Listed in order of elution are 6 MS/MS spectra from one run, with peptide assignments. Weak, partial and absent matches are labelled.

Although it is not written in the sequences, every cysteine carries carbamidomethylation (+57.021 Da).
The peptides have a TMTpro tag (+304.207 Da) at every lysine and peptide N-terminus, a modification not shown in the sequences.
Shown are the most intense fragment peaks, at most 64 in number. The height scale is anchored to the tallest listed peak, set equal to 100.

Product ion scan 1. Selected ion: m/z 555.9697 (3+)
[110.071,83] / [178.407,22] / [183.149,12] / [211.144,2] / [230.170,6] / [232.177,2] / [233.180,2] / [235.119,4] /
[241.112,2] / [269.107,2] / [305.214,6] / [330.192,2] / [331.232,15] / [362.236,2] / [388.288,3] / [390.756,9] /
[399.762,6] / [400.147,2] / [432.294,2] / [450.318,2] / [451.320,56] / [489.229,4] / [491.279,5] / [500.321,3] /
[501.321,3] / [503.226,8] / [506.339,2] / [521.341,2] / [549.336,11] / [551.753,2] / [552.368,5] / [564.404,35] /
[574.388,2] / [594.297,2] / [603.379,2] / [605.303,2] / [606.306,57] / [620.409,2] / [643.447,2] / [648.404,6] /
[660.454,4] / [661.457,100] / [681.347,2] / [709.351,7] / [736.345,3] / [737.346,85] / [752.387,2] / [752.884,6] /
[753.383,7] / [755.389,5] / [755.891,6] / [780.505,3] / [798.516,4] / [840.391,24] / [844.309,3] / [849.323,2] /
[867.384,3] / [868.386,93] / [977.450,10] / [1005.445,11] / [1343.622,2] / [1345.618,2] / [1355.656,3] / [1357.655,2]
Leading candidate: GEDMMHPLK
Match probability: 99%
Also possible: none close
Modified residues: only the fixed ones | Chemical formula: C60[13C]14H122N14[15N]4O20S2 | Monoisotopic mass: 1664.8875 Da | Bond coverage: 8 of 8 | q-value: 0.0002 | Species: Homo sapiens | Order not shown by the fragments: none
Peak labels: 110.07 imm. H, 183.15 int. PL-CO, 211.14 int. PL, 235.12 int. HP, 241.11 int. MH-CO, 269.11 int. MH, 305.21 cleaved tag, 331.23 y3²⁺, 362.24 b1, 399.76 y4²⁺, 400.15 int. MMH, 451.32 y1, 491.28 b2, 503.23 b6²⁺, 551.75 b7²⁺, 564.40 y2, 606.31 b3, 643.45 y3-H2O, 661.46 y3, 709.35 a4, 737.35 b4, 780.51 y4-H2O, 798.52 y4, 840.39 a5, 868.39 b5, 977.45 a6, 1005.45 b6

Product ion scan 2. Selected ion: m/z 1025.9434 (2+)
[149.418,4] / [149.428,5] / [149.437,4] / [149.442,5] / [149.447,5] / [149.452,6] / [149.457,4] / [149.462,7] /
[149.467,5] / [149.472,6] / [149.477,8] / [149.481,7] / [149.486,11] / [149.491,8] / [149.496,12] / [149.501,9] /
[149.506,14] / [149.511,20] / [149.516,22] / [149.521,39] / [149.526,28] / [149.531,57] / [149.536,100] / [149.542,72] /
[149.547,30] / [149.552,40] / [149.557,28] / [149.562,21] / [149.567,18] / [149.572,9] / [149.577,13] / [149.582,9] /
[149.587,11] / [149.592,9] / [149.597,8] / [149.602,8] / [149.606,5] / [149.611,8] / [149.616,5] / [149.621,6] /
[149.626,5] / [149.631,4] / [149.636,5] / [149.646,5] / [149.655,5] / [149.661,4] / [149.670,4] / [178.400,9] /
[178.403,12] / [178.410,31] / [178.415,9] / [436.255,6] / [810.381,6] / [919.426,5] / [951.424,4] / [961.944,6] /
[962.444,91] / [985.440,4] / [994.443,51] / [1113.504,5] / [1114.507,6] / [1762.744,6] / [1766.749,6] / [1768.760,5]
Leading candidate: MGGMEGPFGGGM[+15.9949]ENM[+15.9949]GR
Match probability: 50%
Also possible: none close
Peak labels: 436.26 b1, 810.38 b5

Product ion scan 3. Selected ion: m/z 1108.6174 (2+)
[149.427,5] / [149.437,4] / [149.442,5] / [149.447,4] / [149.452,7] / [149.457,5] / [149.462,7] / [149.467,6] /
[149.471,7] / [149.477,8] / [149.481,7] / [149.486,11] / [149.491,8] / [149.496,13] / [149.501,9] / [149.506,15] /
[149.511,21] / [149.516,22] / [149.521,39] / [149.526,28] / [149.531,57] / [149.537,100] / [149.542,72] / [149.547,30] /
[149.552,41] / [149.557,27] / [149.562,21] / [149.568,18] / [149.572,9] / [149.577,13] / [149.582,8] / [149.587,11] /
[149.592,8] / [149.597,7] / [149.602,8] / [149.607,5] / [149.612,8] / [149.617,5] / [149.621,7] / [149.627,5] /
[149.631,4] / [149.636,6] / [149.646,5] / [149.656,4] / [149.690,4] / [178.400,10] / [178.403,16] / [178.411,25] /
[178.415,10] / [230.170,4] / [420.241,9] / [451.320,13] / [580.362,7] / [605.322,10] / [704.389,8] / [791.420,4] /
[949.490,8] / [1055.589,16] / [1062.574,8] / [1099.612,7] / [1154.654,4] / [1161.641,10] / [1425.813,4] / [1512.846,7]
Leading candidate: DANVSGTLVSSSTLEK
Match probability: 90%
Also possible: none close
Modified residues: only the fixed ones | Chemical formula: C82[13C]14H164N20[15N]4O34 | Monoisotopic mass: 2215.2193 Da | Bond coverage: 9 of 15 | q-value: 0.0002 | Species: Homo sapiens | Order not shown by the fragments: A2-N3, G6-T7, S10-L14
Peak labels: 420.24 b1, 451.32 y1, 580.36 y2, 605.32 b3, 704.39 b4, 791.42 b5, 949.49 b7, 1055.59 y7, 1062.57 b8, 1099.61 precursor-H2O²⁺, 1154.65 y8, 1161.64 b9, 1425.81 y11, 1512.85 y12

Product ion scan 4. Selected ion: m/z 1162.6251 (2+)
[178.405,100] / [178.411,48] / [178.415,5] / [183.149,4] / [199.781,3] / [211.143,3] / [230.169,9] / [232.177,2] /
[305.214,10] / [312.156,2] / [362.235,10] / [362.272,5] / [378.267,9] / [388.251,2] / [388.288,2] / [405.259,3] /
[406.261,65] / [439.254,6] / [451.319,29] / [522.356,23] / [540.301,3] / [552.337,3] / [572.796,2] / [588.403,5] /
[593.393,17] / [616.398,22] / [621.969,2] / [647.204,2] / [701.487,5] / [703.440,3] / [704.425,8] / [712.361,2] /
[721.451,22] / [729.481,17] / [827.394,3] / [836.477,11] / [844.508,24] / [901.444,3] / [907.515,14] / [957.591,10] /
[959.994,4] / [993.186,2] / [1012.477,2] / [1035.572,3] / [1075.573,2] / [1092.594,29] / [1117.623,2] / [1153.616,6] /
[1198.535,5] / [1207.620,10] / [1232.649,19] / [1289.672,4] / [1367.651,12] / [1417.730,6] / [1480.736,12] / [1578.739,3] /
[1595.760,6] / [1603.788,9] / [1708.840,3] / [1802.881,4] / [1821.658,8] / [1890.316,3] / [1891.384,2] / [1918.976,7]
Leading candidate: TPLIDLCDGQADQAAK
Match probability: 99%
Also possible: none close
Modified residues: only the fixed ones | Chemical formula: C87[13C]14H168N22[15N]4O33S | Monoisotopic mass: 2323.2339 Da | Bond coverage: 14 of 15 | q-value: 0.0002 | Species: Homo sapiens | Order not shown by the fragments: P2-L3
Peak labels: 183.15 int. PL-CO, 211.14 int. PL, 305.21 cleaved tag, 378.27 a1, 406.26 b1, 439.25 int. PLID, 451.32 y1, 522.36 y2, 552.34 int. PLIDL, 588.40 a3, 593.39 y3, 616.40 b3, 701.49 a4, 703.44 y4-H2O, 704.43 y4-NH3, 721.45 y4, 729.48 b4, 836.48 y5, 844.51 b5, 907.52 y6, 957.59 b6, 959.99 y15²⁺, 1035.57 y7, 1075.57 y8-NH3, 1092.59 y8, 1117.62 b7, 1153.62 precursor-H2O²⁺, 1207.62 y9, 1232.65 b8, 1289.67 b9, 1367.65 y10, 1417.73 b10, 1480.74 y11, 1578.74 y12-NH3, 1595.76 y12, 1603.79 b12, 1708.84 y13, 1802.88 b14, 1918.98 y15

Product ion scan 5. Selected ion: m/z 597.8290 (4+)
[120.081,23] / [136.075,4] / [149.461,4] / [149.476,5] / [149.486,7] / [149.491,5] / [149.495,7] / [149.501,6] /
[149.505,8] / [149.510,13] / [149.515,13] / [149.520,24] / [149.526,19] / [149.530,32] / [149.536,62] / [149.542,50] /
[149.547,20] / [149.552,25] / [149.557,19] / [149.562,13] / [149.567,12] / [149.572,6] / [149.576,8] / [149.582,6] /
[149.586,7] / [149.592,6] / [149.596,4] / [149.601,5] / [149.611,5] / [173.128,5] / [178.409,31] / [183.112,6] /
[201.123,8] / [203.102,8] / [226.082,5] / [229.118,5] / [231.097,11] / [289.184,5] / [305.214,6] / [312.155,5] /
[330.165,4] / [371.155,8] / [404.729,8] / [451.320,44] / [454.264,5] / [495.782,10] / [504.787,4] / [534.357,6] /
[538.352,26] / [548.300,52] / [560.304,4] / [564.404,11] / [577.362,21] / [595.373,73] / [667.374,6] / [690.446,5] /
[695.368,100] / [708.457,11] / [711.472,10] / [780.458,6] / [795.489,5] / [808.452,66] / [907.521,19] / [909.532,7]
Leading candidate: GADFLVTEVENGGSLGSK
Match probability: 99%
Also possible: none close
Modified residues: only the fixed ones | Chemical formula: C92[13C]14H172N22[15N]4O35 | Monoisotopic mass: 2387.2829 Da | Bond coverage: 10 of 17 | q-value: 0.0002 | Species: Homo sapiens | Order not shown by the fragments: G1-D3, T7-N11
Peak labels: 120.08 imm. F, 173.13 int. VT-CO, 183.11 int. VT-H2O, 201.12 int. VT, 203.10 int. TE-CO, 229.12 int. EV, 231.10 int. TE, 289.18 y3-H2O²⁺, 305.21 cleaved tag, 312.16 int. VTE-H2O, 330.17 int. VTE, 451.32 y1, 538.35 y2, 548.30 b3, 577.36 y3-H2O, 595.37 y3, 667.37 a4, 690.45 y4-H2O, 695.37 b4, 708.46 y4, 780.46 a5, 795.49 y5, 808.45 b5, 907.52 b6, 909.53 y7

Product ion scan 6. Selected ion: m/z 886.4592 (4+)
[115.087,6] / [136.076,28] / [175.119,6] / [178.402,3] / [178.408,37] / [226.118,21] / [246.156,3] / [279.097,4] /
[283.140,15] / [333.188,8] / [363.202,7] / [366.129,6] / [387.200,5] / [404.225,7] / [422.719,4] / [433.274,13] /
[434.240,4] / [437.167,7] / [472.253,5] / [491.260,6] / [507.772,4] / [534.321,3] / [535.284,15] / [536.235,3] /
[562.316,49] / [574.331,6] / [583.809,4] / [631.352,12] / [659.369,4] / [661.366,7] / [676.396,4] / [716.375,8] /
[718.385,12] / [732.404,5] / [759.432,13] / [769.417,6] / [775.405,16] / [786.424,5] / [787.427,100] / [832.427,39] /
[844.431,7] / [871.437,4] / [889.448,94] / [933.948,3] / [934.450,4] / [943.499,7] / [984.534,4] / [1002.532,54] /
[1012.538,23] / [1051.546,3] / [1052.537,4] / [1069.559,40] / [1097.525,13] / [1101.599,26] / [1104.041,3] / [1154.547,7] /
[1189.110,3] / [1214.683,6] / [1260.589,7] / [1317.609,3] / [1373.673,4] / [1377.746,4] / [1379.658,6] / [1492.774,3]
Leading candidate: QEPQPQGPPPAAGAVASYDYLVIGGGSGGLASAR
Match probability: 99%
Also possible: none close
Modified residues: only the fixed ones | Chemical formula: C150[13C]7H245N41[15N]2O50 | Monoisotopic mass: 3541.8126 Da | Bond coverage: 22 of 33 | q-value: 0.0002 | Species: Homo sapiens | Order not shown by the fragments: P5-Q6, P9-Y18, G29-L30
Peak labels: 136.08 imm. Y, 175.12 y1, 226.12 int. PQ, 246.16 y2, 279.10 int. YD, 283.14 int. PQG, 333.19 y3, 363.20 int. PPPA, 366.13 int. SYD, 387.20 y4-NH3, 404.23 y4, 433.27 b1, 434.24 int. PPPAA, 437.17 int. ASYD, 491.26 int. PPPAAG, 534.32 a2, 562.32 b2, 574.33 y6, 631.35 y7, 659.37 b3, 718.39 y8, 759.43 a4, 769.42 b4-H2O, 775.41 y9, 787.43 b4, 832.43 y10, 871.44 y11-H2O, 889.45 y11, 1002.53 y12, 1012.54 b6, 1051.55 b7-H2O, 1052.54 b7-NH3, 1069.56 b7, 1101.60 y13, 1189.11 y26²⁺, 1214.68 y14, 1377.75 y15, 1492.77 y16

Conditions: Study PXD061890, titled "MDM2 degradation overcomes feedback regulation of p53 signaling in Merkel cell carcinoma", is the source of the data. Sample species: Homo sapiens. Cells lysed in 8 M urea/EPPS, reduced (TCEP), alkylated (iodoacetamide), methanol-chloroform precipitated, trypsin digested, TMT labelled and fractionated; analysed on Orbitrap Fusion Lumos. Digestion of the proteins employed trypsin. Spectra were acquired by HCD fragmentation; the instrument was Orbitrap Fusion Lumos.